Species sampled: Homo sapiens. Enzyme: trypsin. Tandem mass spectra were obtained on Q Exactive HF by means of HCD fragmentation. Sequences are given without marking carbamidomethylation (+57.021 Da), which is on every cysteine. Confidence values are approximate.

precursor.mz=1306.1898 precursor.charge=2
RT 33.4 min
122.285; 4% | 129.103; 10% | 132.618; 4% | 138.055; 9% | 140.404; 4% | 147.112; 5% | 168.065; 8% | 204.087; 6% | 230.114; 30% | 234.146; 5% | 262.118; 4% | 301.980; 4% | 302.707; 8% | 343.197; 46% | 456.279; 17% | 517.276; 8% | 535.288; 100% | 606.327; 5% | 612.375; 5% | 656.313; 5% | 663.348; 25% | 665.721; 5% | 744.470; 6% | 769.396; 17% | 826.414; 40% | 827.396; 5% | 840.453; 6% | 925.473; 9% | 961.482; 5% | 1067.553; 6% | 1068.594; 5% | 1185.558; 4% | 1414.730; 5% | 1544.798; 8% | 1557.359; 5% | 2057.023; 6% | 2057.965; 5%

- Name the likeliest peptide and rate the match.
  TQILVGVNKDEGTAFLVYGAPGFSK
Chance of being right: 99%

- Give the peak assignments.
  - 147.112: y1
- 234.146: y2
- 535.288: y5
- 606.327: y6
- 663.348: y7
- 826.414: y8
- 925.473: y9
- 1414.730: y14
- 2057.023: y20
- 230.114: b2
- 343.197: b3
- 456.279: b4
- 612.375: b6
- 1068.594: b10
- 129.103: y1-18
- 517.276: y5-18